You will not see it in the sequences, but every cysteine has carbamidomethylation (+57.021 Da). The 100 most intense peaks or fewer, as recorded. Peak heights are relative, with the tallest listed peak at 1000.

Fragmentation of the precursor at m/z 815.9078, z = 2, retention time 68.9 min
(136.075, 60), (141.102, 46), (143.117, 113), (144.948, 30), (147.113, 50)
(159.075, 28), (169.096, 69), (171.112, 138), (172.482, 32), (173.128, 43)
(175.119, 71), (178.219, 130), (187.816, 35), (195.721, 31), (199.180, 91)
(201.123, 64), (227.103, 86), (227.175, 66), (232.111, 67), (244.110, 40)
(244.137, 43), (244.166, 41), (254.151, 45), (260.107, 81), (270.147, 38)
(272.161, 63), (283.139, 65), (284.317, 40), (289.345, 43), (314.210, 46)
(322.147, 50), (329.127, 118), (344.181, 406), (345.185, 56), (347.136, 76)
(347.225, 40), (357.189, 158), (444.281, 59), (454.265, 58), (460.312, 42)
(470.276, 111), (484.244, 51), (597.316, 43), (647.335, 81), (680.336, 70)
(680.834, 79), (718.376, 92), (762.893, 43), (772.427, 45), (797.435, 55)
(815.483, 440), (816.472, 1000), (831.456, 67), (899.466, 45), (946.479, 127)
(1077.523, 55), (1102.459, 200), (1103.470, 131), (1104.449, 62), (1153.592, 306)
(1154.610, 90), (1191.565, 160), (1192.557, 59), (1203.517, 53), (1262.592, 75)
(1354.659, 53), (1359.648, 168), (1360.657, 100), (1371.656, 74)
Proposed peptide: AVTPANMDLANSDALK - high, 99%
Modified residues: none
Molecular formula: C68H115N19O25S
Theoretical neutral mass: 1629.8032 Da
Share of listed intensity explained: 24%
Backbone bonds with an ion: 10 of 15
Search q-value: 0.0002
Protein match: Dynamin-2 (DNM2, P50570)
Protein's organism: Homo sapiens
Neutral mass: 1629.801 Da
Peptide ends: one end was not made by the enzyme
Assigned peaks:
a2 143.12
y1 147.11
b2 171.11
a3 244.17
b3-18 254.15
b3 272.16
internal PAN 283.14
y3-17 314.21
y6 647.34
y13^2+ 680.34
y13^2+ isotope 680.83
y7 718.38
y8 831.46
y9 946.48
y10 1077.52
y11 1191.57
y12 1262.59
y13 1359.65
y13 isotope 1360.66

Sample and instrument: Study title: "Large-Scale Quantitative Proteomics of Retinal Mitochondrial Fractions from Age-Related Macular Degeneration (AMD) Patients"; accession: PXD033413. The sample analysed here came from Homo sapiens. Sample conditions: material: retinal pigment epithelium, organelle-enriched fraction; clinical group: early AMD (Minnesota Grading System stage 2). The peptides result from digestion with trypsin. The spectra were recorded on Orbitrap Fusion Lumos.